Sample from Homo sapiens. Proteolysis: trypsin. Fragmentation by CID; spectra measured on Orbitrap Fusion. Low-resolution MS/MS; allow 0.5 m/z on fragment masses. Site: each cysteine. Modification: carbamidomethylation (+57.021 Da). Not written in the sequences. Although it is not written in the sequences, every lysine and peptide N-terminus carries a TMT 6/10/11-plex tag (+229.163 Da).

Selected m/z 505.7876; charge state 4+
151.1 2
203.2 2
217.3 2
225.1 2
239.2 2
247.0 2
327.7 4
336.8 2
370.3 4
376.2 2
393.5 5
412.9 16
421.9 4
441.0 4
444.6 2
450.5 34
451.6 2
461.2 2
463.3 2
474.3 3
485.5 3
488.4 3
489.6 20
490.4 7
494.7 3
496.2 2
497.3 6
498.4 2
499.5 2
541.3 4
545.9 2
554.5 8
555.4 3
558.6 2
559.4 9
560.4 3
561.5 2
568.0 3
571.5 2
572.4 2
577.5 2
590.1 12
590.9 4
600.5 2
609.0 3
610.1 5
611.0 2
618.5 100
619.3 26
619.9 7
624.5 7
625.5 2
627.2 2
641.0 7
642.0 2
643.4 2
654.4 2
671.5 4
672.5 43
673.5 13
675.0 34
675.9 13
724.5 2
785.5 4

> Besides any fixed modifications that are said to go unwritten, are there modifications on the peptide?
None.

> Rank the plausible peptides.
IESLIGANLHHFNLGR, firm

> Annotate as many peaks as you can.
- 497.3: y8^2
- 554.5: y9^2
- 590.1: y10^2
- 618.5: y11^2
- 412.9: y11^3
- 675.0: y12^2
- 450.5: y12^3
- 559.4: b3
- 672.5: b4
- 785.5: b5
- 560.4: b3+i
- 673.5: b4+i